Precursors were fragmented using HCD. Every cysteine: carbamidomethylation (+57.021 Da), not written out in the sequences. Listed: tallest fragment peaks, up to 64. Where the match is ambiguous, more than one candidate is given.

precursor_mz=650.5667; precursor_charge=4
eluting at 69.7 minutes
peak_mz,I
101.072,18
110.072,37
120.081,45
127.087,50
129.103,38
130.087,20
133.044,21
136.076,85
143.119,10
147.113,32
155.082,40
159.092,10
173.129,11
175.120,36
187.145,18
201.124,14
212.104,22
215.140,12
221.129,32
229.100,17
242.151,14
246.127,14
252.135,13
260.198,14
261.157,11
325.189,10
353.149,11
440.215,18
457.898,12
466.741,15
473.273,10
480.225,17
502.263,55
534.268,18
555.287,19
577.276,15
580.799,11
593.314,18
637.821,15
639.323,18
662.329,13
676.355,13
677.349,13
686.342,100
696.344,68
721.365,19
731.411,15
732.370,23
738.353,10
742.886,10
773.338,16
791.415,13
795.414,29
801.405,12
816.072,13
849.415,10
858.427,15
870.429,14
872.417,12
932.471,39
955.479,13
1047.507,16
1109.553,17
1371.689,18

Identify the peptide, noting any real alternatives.
GPPPMIQYACLPNLDHVGHPTER
Confidence: 0.98

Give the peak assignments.
mz,ion
101.072,imm Q
110.072,imm H
127.087,a2
133.044,imm C(cam)
136.076,imm Y
155.082,b2
175.120,y1
212.104,internal-PN
229.100,internal-PM
242.151,internal-IQ
252.135,b3
325.189,internal-LPN
440.215,internal-PNLD
457.898,y12+++
466.741,y8++
480.225,b5
502.263,y4
577.276,internal-PNLDH
580.799,y10++
593.314,b6
637.821,y11++
639.323,y5
677.349,y12-H2O++
686.342,y12++
696.344,y6
721.365,b7
732.370,b20+++
742.886,y13++
795.414,y7
849.415,y15-H2O++
858.427,y15++
932.471,y8
955.479,b9
1047.507,y9
1371.689,y12